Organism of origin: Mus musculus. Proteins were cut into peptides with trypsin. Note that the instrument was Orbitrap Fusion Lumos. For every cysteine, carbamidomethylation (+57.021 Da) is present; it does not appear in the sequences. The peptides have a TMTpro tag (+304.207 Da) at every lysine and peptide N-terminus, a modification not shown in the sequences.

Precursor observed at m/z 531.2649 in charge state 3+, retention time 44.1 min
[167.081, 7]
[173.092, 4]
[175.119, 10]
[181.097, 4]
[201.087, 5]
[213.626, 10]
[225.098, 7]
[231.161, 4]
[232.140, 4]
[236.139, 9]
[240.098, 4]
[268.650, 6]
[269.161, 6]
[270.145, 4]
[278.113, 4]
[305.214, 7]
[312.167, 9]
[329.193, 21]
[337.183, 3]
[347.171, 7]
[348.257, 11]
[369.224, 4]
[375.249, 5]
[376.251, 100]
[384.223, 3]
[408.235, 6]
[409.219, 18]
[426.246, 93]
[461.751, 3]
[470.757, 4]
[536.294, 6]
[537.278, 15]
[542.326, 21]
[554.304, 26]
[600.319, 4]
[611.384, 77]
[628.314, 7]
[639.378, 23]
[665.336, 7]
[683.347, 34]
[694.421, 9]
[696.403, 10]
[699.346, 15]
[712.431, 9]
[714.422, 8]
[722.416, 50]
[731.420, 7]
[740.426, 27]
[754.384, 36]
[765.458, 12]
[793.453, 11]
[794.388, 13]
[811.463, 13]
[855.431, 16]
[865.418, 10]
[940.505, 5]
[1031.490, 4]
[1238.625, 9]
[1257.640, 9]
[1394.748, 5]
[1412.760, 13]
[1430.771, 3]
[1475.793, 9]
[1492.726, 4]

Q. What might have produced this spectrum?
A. APS(ph)PTAEQPPGR 99%

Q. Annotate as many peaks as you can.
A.
  173.092 internal TA
  175.119 y1
  201.087 internal AE
  213.626 y4^2
  232.140 y2
  270.145 internal PTA
  305.214 whole tag
  312.167 y3-NH3
  329.193 y3
  348.257 a1
  376.251 b1
  408.235 y4-H2O
  409.219 y4-NH3
  426.246 y4
  537.278 y5-NH3
  542.326 b3-H3PO4
  554.304 y5
  639.378 b4-H3PO4
  665.336 y6-H2O
  683.347 y6
  740.426 b5-H3PO4
  754.384 y7
  811.463 b6-H3PO4
  855.431 y8
  940.505 b7-H3PO4

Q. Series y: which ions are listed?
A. y1, y2, y3, y4, y5, y6, y7 and y8.

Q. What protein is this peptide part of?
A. NGFI-A-binding protein 2 (Nab2, Q61127), residues 4 to 15.

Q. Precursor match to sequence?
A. Error in ppm: +0.1 (calculated m/z 531.2649).

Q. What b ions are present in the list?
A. b1.